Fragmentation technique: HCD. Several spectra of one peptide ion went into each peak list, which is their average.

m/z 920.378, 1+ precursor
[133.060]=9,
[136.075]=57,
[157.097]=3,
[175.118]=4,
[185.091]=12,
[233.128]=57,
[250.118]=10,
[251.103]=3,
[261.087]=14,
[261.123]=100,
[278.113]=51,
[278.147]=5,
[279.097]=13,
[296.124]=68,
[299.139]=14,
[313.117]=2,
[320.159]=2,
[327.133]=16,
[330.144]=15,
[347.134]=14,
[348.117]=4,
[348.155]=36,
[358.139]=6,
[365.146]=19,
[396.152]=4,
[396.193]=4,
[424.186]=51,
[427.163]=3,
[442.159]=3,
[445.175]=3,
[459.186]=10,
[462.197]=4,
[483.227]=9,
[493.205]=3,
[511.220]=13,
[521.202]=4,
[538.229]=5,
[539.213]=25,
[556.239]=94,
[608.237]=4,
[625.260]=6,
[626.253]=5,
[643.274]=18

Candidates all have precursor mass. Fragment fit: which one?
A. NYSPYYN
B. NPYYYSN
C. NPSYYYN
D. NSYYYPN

Option A.

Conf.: 0.99
Annotation: y1 at 133.060; y2 at 296.124; y3 at 459.186; y4 at 556.239; y5 at 643.274; b2 at 278.113; b3 at 365.146; b4 at 462.197; b5 at 625.260; y4-18 at 538.229; y4-17 at 539.213; b4-17 at 445.175; b5-17 at 608.237; a2 at 250.118; internal SP-28 at 157.097; internal SP at 185.091; internal PY-28 at 233.128; internal YS at 251.103; internal PY at 261.123; internal YY-28 at 299.139; internal YY at 327.133; internal YSP-18 at 330.144; internal YSP at 348.155; internal PYY at 424.186; internal YSPY at 511.220; immonium Y at 136.075; b5+i at 626.253